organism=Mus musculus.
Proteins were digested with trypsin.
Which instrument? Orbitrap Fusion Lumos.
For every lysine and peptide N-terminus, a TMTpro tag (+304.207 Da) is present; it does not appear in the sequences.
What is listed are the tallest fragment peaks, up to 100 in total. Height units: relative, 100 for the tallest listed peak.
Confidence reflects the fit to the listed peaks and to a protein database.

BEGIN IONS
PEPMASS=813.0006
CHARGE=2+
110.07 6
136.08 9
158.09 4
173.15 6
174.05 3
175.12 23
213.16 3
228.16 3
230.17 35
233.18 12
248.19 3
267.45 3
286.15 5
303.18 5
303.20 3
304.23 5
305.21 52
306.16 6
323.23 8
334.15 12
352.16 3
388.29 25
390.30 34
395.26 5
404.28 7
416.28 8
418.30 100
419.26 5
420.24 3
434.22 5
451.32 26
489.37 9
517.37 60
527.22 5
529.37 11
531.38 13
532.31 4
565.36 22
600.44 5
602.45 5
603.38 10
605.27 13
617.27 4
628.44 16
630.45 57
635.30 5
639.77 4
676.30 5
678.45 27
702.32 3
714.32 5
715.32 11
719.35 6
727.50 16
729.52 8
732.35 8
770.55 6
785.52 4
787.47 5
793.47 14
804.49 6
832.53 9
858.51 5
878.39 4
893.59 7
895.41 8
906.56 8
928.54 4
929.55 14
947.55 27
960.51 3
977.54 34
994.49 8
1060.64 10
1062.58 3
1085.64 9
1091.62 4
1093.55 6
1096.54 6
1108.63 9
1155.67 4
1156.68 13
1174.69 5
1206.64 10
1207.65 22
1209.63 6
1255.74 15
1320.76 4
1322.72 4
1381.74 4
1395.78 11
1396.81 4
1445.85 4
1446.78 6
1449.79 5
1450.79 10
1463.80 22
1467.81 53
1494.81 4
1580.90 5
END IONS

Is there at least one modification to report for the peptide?
Affirmative: oxidation on W4.

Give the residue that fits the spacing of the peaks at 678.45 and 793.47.
Spacing 115.02 -> aspartate (D), residue mass 115.03.

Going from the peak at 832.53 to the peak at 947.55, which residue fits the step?
The spacing comes out at 115.02. That corresponds to aspartate (D), residue mass 115.03.

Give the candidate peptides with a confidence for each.
LVLW[Oxidation]DINK
Estimated probability: 90%
Alternatives: nothing close

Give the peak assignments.
  213.16 internal VL
  305.21 cleaved tag
  390.30 a1
  418.30 b1
  451.32 y1
  489.37 a2
  517.37 b2
  565.36 y2
  602.45 a3
  630.45 b3
  678.45 y3
  793.47 y4
  804.49 parent-NH3++
  832.53 b4
  929.55 b5-H2O
  947.55 b5
  977.54 y5-H2O
  1060.64 b6
  1091.62 y6-NH3
  1108.63 y6
  1156.68 b7-H2O
  1174.69 b7

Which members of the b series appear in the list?
b1, b2, b3, b4, b5, b6 and b7.

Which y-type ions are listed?
y1, y2, y3, y4 and y6.

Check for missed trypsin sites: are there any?
None were missed.

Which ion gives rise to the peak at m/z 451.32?
m/z 451.32 is due to y1, that is, the last residue (K), charge 1+.